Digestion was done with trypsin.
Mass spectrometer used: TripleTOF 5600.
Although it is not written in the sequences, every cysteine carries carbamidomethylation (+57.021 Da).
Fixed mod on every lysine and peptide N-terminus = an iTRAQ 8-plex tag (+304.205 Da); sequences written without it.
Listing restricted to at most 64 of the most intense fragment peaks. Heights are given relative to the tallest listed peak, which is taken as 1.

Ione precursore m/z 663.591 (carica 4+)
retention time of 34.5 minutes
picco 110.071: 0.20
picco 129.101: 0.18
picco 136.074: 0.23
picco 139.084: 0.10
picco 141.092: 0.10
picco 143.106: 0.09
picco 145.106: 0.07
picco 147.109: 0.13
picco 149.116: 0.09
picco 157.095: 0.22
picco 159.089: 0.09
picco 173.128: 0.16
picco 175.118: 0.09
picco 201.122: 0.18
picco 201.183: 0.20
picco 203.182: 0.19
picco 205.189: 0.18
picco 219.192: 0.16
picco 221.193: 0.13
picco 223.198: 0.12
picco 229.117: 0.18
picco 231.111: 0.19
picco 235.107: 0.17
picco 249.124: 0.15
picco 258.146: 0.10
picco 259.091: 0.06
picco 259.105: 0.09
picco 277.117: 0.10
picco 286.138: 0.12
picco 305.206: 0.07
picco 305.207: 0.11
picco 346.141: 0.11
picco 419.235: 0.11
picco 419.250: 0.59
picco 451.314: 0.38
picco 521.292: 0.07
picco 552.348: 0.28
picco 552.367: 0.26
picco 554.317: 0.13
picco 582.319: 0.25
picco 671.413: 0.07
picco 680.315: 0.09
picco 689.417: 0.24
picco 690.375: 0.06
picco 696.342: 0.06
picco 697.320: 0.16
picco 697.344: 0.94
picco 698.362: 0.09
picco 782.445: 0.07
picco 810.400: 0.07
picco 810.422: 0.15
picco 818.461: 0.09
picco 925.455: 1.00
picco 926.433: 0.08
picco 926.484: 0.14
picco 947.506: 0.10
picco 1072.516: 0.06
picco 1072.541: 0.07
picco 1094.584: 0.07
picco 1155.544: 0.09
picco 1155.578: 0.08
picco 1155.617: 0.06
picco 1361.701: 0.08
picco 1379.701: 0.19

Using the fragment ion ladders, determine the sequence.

Taking the precursor at m/z 663.591 with its charge of 4+, we get a neutral mass of 2650.335 Da.

y series (read from the C-terminus; start 19.018, water plus a proton):
y1 451.314: +432.296 = K(+304.21)
y2 552.367: +101.053 = T
y3 689.417: +137.050 = H
y4 818.461: +129.044 = E
y5 947.506: +129.045 = E
y6 1094.584: +147.078 = F
y? 1379.701: +285.117 = a gap, left open
Between the last y ion and the whole peptide (MH+): 1271.64 = a gap, left open

For the b series, read from the N-terminus and start from a proton (1.007):
b1 419.250: +418.243 = N with the terminal +304.21
b2 582.319: +163.069 = Y
b3 697.344: +115.025 = D
b4 810.422: +113.078 = L/I
b5 925.455: +115.033 = D
b6 1072.516: +147.061 = F

Joining the ladders at b 1072.516 and y 1379.701: 200.13 = a gap consistent with L/I + S, or T + V

From these steps alone: NYDLDF{200.13}{285.117}FEEHTK. Any L could be I.

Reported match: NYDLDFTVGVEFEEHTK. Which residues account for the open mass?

TV weighs 200.116, for the gap of 200.13.
GVE weighs 285.132, for the gap of 285.117.
Calculated mass 2650.338 Da; observed 2650.335 Da.

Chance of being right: 99%
Assigned peaks: 451.314 [y1]; 552.367 [y2]; 689.417 [y3]; 818.461 [y4]; 947.506 [y5]; 1094.584 [y6]; 1379.701 [y9]; 419.250 [b1]; 582.319 [b2]; 697.344 [b3]; 810.422 [b4]; 925.455 [b5]; 1072.516 [b6]; 671.413 [y3-H2O]; 1361.701 [y9-H2O]; 680.315 [b3-NH3]; 1155.578 [b7-H2O]; 554.317 [a2]; 129.101 [int(VG-CO)]; 157.095 [int(VG)]; 173.128 [int(TV-CO)]; 201.122 [int(TV)]; 229.117 [int(DL)]; 259.091 [int(EE)]; 259.105 [int(EF-H2O)]; 277.117 [int(EF)]; 286.138 [int(GVE)]; 110.071 [Imm-H]; 136.074 [Imm-Y]